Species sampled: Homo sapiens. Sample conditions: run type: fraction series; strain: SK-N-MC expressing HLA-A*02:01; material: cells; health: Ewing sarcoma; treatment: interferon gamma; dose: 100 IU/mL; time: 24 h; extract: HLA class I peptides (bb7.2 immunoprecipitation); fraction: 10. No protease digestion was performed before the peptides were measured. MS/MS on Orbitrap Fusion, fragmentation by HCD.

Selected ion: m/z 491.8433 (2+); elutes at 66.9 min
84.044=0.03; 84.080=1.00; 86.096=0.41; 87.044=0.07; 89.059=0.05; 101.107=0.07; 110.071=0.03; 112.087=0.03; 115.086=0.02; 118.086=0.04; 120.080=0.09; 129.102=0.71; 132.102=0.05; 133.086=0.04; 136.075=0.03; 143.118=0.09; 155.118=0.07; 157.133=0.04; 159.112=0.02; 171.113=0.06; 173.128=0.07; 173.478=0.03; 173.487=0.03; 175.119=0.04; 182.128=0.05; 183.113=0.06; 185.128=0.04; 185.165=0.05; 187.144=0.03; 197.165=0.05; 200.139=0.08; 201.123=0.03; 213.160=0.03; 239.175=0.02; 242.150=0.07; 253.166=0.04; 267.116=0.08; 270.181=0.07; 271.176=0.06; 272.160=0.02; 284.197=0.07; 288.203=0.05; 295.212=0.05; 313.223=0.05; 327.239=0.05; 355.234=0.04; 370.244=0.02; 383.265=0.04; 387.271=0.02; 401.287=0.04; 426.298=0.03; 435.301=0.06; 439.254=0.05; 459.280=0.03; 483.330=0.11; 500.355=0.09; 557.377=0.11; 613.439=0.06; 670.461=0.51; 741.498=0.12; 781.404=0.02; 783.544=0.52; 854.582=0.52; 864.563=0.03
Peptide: KALGLVIRL (confidence 99%)
Modifications: none | Formula: C46H87N13O10 | Calculated mass: 981.6699 Da | Precursor error: +2.2 ppm | Matched intensity: 67% | Bonds covered: 8 of 8 | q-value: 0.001 | From protein: Stalled ribosome sensor GCN1 (GCN1, Q92616) | Taxon: Homo sapiens | Measured neutral mass: 981.672 Da | Residues whose order the peaks leave open: none
Ions assigned:
84.044=0.03 ?; 84.080=1.00 K-17 immonium; 86.096=0.41 L/I immonium; 87.044=0.07 ?; 89.059=0.05 ?; 101.107=0.07 a1; 110.071=0.03 ?; 112.087=0.03 R-17 immonium; 115.086=0.02 ?; 118.086=0.04 ?; 120.080=0.09 ?; 129.102=0.71 ?; 132.102=0.05 y1; 133.086=0.04 ?; 136.075=0.03 ?; 143.118=0.09 internal LG-28; 155.118=0.07 ?; 157.133=0.04 internal AL-28; 159.112=0.02 ?; 171.113=0.06 internal LG; 173.128=0.07 ?; 173.478=0.03 ?; 173.487=0.03 ?; 175.119=0.04 ?; 182.128=0.05 b2-18; 183.113=0.06 b2-17; 185.128=0.04 internal AL; 185.165=0.05 internal LV-28; 187.144=0.03 ?; 197.165=0.05 ?; 200.139=0.08 b2; 201.123=0.03 ?; 213.160=0.03 internal LV; 239.175=0.02 ?; 242.150=0.07 internal ALG; 253.166=0.04 ?; 267.116=0.08 ?; 270.181=0.07 internal GLV; 271.176=0.06 y2-17; 272.160=0.02 ?; 284.197=0.07 internal LGL; 288.203=0.05 y2; 295.212=0.05 b3-18; 313.223=0.05 b3; 327.239=0.05 ?; 355.234=0.04 internal ALGL; 370.244=0.02 b4; 383.265=0.04 internal LGLV; 387.271=0.02 ?; 401.287=0.04 y3; 426.298=0.03 b8^2; 435.301=0.06 ?; 439.254=0.05 ?; 459.280=0.03 ?; 483.330=0.11 b5; 500.355=0.09 y4; 557.377=0.11 ?; 613.439=0.06 y5; 670.461=0.51 y6; 741.498=0.12 ?; 781.404=0.02 ?; 783.544=0.52 y7; 854.582=0.52 y8; 864.563=0.03 ?